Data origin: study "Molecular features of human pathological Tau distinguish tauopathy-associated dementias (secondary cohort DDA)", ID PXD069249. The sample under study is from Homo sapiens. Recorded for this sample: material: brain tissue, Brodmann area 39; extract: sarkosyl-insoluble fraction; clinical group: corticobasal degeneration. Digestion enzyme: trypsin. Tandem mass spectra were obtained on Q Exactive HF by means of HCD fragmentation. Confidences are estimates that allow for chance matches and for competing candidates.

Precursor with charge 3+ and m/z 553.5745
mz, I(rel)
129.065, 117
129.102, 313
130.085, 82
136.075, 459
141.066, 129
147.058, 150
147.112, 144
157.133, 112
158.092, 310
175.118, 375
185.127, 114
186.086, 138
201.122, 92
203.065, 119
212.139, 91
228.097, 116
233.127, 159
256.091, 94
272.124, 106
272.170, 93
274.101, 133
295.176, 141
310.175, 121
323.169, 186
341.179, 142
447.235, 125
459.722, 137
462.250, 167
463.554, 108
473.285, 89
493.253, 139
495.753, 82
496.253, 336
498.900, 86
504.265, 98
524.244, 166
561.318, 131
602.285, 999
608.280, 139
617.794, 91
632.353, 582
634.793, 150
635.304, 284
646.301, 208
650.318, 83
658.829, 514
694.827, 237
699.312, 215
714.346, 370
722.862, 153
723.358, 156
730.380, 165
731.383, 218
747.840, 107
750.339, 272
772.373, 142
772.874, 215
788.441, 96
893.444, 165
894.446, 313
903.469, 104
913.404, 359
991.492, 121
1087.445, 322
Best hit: NADGTIC(pam)YDSTHYK (prob. 99%)
Chemical formula: C70H103N19O26S | Error: -1.5 ppm | Explained intensity: 23% | Backbone bonds with an ion: 7 of 13 | Organism: Homo sapiens | Observed mass: 1657.702 Da
Matched peaks: y1-H2O at 129.102; y1-NH3 at 130.085; imm. Y at 136.075; y1 at 147.112; a2 at 158.092; b2 at 186.086; int(DGT-H2O) at 256.091; int(DGT) at 274.101; y2 at 310.175; y3 at 447.235; y6 at 750.339; y7 at 913.404; y8 at 1087.445